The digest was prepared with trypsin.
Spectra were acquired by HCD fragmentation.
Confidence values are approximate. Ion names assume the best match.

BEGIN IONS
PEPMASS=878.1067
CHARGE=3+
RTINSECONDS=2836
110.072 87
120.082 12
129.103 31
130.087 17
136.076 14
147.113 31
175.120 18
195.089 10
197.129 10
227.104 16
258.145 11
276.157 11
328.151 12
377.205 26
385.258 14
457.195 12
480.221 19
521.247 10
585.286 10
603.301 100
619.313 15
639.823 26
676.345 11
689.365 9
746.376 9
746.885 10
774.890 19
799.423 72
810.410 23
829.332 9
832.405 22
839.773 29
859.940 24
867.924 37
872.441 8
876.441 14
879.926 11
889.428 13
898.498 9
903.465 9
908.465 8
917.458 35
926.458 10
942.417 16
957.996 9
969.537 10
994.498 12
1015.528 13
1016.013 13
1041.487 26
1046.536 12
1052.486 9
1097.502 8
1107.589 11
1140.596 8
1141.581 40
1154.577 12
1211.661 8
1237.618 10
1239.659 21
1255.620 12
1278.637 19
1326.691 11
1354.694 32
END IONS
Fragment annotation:
mz,ion
147.113,y1 +K
276.157,y2 +E
377.205,y3 +T
603.301,y5 +PE
799.423,y7 +PV
898.498,y8 +V
969.537,y9 +A
1141.581,y11 +GD
1278.637,y12 +H
639.823,y12++
689.365,y13++ +V
839.773,y23+++
829.332,b7
942.417,b8 +L
1041.487,b9 +V
521.247,b9++
1154.577,b10 +I
1255.620,b11 +T
1354.694,b12 +V
746.376,b13++ +H
774.890,b14++ +G
832.405,b15++ +D
867.924,b16++ +A
917.458,b17++ +V
1015.528,b19++ +PV
129.103,y1-H2O
130.087,y1-NH3
258.145,y2-H2O
585.286,y5-H2O
1237.618,b11-H2O
619.313,b11-H2O++
1326.691,a12
872.441,p-NH3+++
195.089,HG internal
197.129,VP internal
227.104,PE internal
328.151,PET internal
457.195,PETE internal
110.072,imm. H
Peptide candidates:
- DPEDRTDLVITVHGDAVPVPETEK (confident, 99%)
Calculated mass: 2631.3028 Da
Error: -1.7 ppm
Matched intensity: 74%
Backbone bonds with an ion: 16 of 23
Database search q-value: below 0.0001
Stretches of unproven order: P2-D7, P18-V19, P20-E21